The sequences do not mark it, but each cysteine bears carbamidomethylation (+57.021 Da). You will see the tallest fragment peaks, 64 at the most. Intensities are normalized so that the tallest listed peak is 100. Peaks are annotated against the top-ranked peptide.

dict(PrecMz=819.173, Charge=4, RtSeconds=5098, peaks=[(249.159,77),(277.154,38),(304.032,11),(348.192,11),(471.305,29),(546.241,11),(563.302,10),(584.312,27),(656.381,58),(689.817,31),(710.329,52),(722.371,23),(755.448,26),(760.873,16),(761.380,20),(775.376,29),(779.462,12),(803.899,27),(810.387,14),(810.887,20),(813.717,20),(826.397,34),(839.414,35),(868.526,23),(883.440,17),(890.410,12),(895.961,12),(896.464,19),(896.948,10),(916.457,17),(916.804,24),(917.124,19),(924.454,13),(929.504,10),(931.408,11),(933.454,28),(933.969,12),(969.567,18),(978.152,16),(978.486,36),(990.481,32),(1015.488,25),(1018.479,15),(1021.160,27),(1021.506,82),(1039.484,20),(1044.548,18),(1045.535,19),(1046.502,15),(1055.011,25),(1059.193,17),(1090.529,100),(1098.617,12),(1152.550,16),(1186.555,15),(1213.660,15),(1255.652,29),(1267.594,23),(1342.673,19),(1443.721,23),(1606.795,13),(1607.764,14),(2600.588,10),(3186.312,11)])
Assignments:
y4+	471.305
y6+	656.381
y7+	755.448
y8+	868.526
y9+	969.567
y10+	1098.617
y11+	1213.660
y12+	1342.673
y13+	1443.721
y13++	722.371
y14+	1606.795
y14++	803.899
y15++	839.414
y16++	895.961
y19++	1044.548
y25+++	916.457
y27+++	978.152
y28+++	1021.160
b11+	1186.555
y16++ 13C	896.464
y27+++ 13C	978.486
Hits:
1. VLENAEGDRTTPSIIAYTEDETLVGQPAKR - secure
Elemental formula: C140H229N39O51 | Explained intensity: 32%

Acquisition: Metaproteomic study of gill tissue from the lucinid clam Loripes orbiculatus collected in intertidal seagrass meadows at two sites, characterising the sulfur-oxidizing symbiont and a novel intracellular Shewanella symbiont. Twenty specimens (10 per site) were analysed. Enzyme used for proteolysis: trypsin. Mass spectrometer: Q Exactive HF. Fragmentation method: HCD.